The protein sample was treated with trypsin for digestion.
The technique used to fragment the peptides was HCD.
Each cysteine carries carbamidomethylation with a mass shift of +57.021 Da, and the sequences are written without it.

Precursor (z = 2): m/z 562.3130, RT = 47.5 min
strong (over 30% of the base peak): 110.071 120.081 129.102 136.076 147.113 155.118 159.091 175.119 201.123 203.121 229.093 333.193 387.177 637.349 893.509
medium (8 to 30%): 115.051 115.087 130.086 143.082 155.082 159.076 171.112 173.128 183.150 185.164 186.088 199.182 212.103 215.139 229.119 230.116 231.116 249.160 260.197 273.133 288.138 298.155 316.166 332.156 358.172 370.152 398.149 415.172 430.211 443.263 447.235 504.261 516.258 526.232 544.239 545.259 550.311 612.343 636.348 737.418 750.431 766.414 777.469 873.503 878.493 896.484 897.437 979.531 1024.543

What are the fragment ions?
147.113: y1, 260.197: y2, 737.418: y6, 893.509: y8, 1024.543: y9, 231.116: b2, 288.138: b3, 129.102: y1-H2O, 130.086: y1-NH3, 504.261: y9-NH3 2+, 203.121: a2, 358.172: internal-GVNS, 136.076: immonium Y

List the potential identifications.
VMGVNSYILK
Estimated confidence: almost certain, 99%

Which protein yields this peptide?
Ubiquinol-cytochrome c reductase complex assembly factor 1 (Uqcc1, Q9CWU6, Mus musculus), residues 185 to 194.

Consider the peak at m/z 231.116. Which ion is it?
m/z 231.116: b2, the first 2 residues (VM), charge 1+.

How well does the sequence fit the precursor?
The m/z should be 562.3126 in theory, so the error is +0.6 ppm.

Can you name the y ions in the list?
y1, y2, y6, y8 and y9.